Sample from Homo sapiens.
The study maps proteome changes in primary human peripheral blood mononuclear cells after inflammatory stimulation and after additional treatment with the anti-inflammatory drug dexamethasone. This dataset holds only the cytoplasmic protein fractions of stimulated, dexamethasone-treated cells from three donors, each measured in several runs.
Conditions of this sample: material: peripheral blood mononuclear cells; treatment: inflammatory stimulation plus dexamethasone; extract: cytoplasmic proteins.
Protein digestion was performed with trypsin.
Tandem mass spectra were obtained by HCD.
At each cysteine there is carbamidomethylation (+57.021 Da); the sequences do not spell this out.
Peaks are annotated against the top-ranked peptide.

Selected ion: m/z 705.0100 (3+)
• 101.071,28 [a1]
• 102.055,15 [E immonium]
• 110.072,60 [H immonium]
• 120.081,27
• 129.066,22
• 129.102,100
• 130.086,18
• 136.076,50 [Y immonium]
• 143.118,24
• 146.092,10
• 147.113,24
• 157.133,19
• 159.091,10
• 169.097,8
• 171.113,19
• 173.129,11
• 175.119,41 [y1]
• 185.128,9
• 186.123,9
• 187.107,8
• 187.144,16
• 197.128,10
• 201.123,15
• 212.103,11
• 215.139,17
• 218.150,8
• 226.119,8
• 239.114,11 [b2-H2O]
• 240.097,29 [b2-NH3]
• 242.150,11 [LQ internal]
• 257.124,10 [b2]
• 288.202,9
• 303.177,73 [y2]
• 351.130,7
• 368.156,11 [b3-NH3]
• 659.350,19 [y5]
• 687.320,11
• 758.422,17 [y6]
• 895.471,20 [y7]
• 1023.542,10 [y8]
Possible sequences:
1. QQQQEGNYLQHVQLDQR as its M+1 isotope - weak
2. QQQQEGN[Deamidated]YLQHVQLDQR - very weak
3. QQQQ[Deamidated]EGNYLQHVQLDQR - very weak
4. QQQ[Deamidated]QEGNYLQHVQLDQR - very weak
Species: Homo sapiens; Observed mass: 2112.008 Da (M+1 peak)